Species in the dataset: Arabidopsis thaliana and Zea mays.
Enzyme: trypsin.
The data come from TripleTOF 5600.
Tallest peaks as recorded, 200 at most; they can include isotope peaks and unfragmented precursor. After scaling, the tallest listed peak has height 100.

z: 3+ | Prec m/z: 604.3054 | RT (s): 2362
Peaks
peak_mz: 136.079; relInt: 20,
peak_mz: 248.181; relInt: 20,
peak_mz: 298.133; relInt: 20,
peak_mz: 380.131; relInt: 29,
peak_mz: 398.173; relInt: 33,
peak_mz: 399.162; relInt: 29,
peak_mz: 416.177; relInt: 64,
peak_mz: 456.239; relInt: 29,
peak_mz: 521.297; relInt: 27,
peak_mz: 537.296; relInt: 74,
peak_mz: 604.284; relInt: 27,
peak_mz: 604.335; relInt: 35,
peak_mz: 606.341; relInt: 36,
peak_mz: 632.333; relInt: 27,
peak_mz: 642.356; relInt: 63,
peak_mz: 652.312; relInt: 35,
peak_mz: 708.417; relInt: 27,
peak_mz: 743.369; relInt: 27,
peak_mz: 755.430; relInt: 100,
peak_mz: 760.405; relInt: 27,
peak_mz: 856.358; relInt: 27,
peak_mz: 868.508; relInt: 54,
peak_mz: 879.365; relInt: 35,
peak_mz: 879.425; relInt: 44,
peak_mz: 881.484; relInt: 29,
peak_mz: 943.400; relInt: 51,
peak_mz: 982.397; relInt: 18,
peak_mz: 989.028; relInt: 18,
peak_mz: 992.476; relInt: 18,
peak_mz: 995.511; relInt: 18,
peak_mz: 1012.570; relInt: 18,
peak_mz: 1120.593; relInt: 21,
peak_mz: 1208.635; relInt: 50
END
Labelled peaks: 537.296 (y5), 652.312 (y6), 856.358 (y8), 943.400 (y9), 642.356 (b5), 755.430 (b6), 868.508 (b7), 1012.570 (b9), 995.511 (b9-NH3)
What it could be: {"TTRPWILSGM(ox)DFAGSR": "high"}
Calculated mass: 1809.8832 Da
Matched intensity: 38%
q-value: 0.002